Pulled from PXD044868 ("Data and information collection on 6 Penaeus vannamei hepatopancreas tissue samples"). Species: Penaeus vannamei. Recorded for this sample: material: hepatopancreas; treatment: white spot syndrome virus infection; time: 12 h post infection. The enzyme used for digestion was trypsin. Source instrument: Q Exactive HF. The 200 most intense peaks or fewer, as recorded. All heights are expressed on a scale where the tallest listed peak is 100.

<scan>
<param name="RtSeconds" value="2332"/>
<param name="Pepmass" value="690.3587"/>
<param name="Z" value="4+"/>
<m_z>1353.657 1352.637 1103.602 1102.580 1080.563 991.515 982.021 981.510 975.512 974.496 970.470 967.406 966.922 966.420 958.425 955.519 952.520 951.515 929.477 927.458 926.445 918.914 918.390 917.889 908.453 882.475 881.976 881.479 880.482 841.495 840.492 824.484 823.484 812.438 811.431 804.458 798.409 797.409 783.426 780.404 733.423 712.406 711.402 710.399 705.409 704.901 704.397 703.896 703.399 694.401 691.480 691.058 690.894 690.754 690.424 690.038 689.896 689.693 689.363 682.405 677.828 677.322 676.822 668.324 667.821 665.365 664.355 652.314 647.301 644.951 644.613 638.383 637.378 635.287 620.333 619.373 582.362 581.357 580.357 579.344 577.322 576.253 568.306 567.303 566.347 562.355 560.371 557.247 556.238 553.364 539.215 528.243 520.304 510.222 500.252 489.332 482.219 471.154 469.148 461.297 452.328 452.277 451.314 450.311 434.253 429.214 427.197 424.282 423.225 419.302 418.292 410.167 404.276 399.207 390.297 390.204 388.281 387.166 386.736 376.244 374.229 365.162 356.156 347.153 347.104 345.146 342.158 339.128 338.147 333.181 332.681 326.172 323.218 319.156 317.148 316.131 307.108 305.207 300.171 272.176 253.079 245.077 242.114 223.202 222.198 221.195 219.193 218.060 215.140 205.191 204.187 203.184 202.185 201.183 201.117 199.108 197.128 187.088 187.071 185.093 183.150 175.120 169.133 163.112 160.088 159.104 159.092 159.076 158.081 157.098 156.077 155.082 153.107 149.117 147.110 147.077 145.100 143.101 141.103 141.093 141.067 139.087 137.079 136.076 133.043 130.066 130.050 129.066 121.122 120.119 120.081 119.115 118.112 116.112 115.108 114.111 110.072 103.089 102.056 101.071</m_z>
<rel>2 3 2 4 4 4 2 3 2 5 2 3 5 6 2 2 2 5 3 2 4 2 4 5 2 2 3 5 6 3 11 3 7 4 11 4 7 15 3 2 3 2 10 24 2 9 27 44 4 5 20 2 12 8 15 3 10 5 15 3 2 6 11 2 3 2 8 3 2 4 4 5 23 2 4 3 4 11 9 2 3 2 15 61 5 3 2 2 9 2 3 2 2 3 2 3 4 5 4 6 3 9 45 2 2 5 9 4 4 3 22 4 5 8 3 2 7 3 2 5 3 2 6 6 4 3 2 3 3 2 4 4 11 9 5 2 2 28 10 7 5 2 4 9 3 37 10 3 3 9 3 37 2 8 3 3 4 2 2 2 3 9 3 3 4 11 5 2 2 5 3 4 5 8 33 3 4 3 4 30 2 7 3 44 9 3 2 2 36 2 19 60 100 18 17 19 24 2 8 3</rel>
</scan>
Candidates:
* (itraq8)-FDPFYK(itraq8)PGSNAEC(cam)GEK(itraq8) - near certain, 99%
Molecular formula: C103[13C]21H188N29[15N]3O36S; Precursor error: -5.2 ppm; Share of listed intensity explained: 44%; Cleavages seen: 11 of 15; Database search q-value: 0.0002; Source protein: Sphingomyelin phosphodiesterase B (C7M84_008974, A0A3R7QMX9); Residues: 11-26; Species: Penaeus vannamei
Fragment ions: 451.314 [y1] | 580.357 [y2] | 637.378 [y3] | 797.409 [y4] | 399.207 [y4++] | 926.445 [y5] | 1352.637 [y10] | 676.822 [y10++] | 452.277 [b1] | 567.303 [b2] | 664.355 [b3] | 811.431 [b4] | 974.496 [b5] | 703.896 [b6++] | 981.510 [b12++] | 619.373 [y3-H2O] | 390.204 [y4-H2O++] | 667.821 [y10-H2O++] | 424.282 [a1] | 783.426 [a4] | 242.114 [internal PGS] | 356.156 [internal PGSN] | 840.492 [internal PFYK(itraq8)] | 102.056 [imm. E] | 133.043 [imm. C(cam)] | 136.076 [imm. Y] | 114.111 [tag reporter] | 115.108 [tag reporter] | 116.112 [tag reporter] | 118.112 [tag reporter] | 119.115 [tag reporter] | 120.119 [tag reporter] | 121.122 [tag reporter] | 137.079 [imm. Y 13C] | 568.306 [b2 13C] | 638.383 [y3 13C] | 665.365 [b3 13C] | 668.324 [y10-H2O++ 13C] | 677.322 [y10++ 13C] | 677.828 [y10++ 13C2] | 704.397 [b6++ 13C] | 704.901 [b6++ 13C2] | 798.409 [y4 13C] | 812.438 [b4 13C] | 841.495 [internal PFYK(itraq8) 13C]